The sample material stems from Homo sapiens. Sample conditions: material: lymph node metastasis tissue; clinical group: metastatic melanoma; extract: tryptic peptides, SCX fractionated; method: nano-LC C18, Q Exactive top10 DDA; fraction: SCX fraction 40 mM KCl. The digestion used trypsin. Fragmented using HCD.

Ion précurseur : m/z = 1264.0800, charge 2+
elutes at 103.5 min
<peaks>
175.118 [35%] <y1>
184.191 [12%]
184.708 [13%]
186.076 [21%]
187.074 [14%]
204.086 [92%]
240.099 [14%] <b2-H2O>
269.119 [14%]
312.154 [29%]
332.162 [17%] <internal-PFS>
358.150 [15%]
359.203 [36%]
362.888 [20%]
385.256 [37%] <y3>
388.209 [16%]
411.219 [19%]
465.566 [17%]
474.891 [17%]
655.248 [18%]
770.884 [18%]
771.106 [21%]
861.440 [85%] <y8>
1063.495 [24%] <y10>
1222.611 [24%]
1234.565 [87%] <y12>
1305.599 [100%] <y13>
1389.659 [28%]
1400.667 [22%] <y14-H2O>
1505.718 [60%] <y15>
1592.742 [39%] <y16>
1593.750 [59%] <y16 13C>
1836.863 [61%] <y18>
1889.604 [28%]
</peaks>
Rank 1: EQFGNNPFSSLAGNSDSSSSQPLR isolated at M+1
Conf.: 90%
Formula: C105H160N32O41
Monoisotopic mass: 2525.1419 Da
Intensity explained: 57%
Bond coverage: 9 of 23
Protein: Ubiquilin-4 (UBQLN4, Q9NRR5)
Species: Homo sapiens
Stretches of unproven order: E1-N6, P7-F8, S10-L11, G13-N14, S15-D16, S17-Q21, P22-L23